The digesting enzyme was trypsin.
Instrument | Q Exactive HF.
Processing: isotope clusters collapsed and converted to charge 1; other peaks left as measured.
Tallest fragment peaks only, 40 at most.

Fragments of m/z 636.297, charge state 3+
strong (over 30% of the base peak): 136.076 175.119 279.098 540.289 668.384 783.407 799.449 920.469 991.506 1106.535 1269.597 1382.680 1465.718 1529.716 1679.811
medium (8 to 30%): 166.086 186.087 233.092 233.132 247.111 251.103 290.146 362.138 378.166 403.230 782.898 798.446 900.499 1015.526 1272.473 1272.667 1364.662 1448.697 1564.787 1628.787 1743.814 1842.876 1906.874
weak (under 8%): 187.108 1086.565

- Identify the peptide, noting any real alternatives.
  YDVM[Oxidation]LYDAHDKHIDR
Confidence: firm, 99%
Not ruled out: none

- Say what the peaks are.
  175.119 is y1, 290.146 is y2, 403.230 is y3, 540.289 is y4, 668.384 is y5, 783.407 is y6, 920.469 is y7, 991.506 is y8, 1106.535 is y9, 1269.597 is y10, 1382.680 is y11, 1529.716 is y12, 1628.787 is y13, 1743.814 is y14, 279.098 is b2, 378.166 is b3, 1364.662 is y11-H2O, 1465.718 is y12-CH4SO, 1564.787 is y13-CH4SO, 1679.811 is y14-CH4SO, 251.103 is a2, 1906.874 is precursor, 247.111 is VM[Oxidation] internal, 362.138 is DVM[Oxidation] internal, 136.076 is imm Y

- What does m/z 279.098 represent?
  m/z 279.098 is due to b2, that is, the first 2 residues (YD), charge 1+.

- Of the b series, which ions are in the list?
  b2 and b3.

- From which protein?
  Putative S-layer domain protein (NCAV_1577, A0A2K5ASX3), residues 386 to 400.